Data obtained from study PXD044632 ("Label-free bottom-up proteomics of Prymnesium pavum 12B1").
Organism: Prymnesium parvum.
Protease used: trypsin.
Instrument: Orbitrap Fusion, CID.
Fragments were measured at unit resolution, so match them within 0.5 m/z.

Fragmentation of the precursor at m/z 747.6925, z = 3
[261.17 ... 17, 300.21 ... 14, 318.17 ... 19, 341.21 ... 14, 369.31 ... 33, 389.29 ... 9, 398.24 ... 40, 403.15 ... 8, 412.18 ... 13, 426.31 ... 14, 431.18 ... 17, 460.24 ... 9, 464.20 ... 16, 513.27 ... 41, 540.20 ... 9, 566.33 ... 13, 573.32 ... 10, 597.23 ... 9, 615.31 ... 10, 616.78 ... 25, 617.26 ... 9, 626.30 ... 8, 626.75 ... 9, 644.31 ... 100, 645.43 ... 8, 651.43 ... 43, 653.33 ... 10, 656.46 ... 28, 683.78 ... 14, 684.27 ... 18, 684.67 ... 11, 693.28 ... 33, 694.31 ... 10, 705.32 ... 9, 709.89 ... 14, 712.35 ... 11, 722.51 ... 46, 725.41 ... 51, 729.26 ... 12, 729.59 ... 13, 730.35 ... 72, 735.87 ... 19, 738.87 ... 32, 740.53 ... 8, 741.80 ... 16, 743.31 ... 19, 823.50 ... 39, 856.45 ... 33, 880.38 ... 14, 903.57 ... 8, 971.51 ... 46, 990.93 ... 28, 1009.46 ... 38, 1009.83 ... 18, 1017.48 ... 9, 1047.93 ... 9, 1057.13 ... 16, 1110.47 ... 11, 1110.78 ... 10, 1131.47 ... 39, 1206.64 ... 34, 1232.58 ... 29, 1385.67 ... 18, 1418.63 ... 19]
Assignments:
y_3 261.17
a_3 341.21
b_3 369.31
y_4 398.24
b_8-H2O 2+ 403.15
b_4 426.31
y_5 513.27
y_10 2+ 566.33
y_11 2+ 616.78
y_6-H2O 626.30
y_6 644.31
y_6 iso1 645.43
b_6 651.43
b_13 2+ 693.28
y_13 2+ 709.89
b_7 722.51
y_7-H2O 725.41
precursor-H2O 3+ 741.80
y_7 743.31
b_8 823.50
y_8 856.45
b_9 880.38
y_9 971.51
b_18 2+ 990.93
b_10 1009.46
b_20 2+ 1047.93
b_11 1110.47
y_10 1131.47
y_11 1232.58
b_13 1385.67
y_13 1418.63
Top hit: RIVGPQATGETC(cam)DIVMDHGGK (prob. 0.99)
Modifications: carbamidomethylation on C12 | Elemental formula: C92H153N29O32S2 | Mass error: -5.4 ppm | Matched intensity: 63% | Bonds covered: 16 of 20 | Protein match: ferredoxin--NADP(+) reductase (AB1Y20_018307, A0AB34JQG2) | Protein positions: 87-107 | Species: Prymnesium parvum | Measured neutral mass: 2240.056 Da | Residues the ladder does not order: R1-V3, P5-Q6